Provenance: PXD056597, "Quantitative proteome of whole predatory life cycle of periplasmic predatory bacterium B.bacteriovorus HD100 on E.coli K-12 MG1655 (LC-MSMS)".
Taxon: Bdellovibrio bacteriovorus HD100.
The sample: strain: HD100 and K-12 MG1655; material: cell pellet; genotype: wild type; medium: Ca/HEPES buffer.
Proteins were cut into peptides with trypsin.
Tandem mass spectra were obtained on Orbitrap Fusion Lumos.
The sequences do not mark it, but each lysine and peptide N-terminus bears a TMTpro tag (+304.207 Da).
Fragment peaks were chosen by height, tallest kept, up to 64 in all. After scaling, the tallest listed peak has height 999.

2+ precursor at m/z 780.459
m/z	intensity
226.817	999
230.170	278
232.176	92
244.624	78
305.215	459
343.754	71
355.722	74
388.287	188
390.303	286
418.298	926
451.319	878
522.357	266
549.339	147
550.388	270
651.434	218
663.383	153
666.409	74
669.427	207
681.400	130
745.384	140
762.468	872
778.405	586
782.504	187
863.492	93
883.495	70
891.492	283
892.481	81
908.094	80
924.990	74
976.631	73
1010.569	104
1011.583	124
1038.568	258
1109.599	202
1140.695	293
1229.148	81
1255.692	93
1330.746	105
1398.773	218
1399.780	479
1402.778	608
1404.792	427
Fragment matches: b1+ at 418.298, y1+ at 451.319, b4+ at 778.405, whole tag at 305.215, a1+ at 390.303, b5+ at 891.492, y2+ at 522.357, b6+ at 1038.568, y3+ at 669.427, b7+ at 1109.599, y4+ at 782.504, b3+ at 663.383, b2+ at 549.339, y6+ at 1011.583, a6+ at 1010.569, a5+ at 863.492
Peptide: LMNDLFAK
How sure: 99%
Modifications: only the fixed ones; Elemental formula: C59[13C]14H120N12[15N]4O18S; Matched intensity: 46%; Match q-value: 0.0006; Protein: RNA helicase (Bd1370, Q6MN90); Position in protein: 253-260; Protein's organism: Bdellovibrio bacteriovorus; Measured neutral mass: 1558.903 Da; Stretches of unproven order: none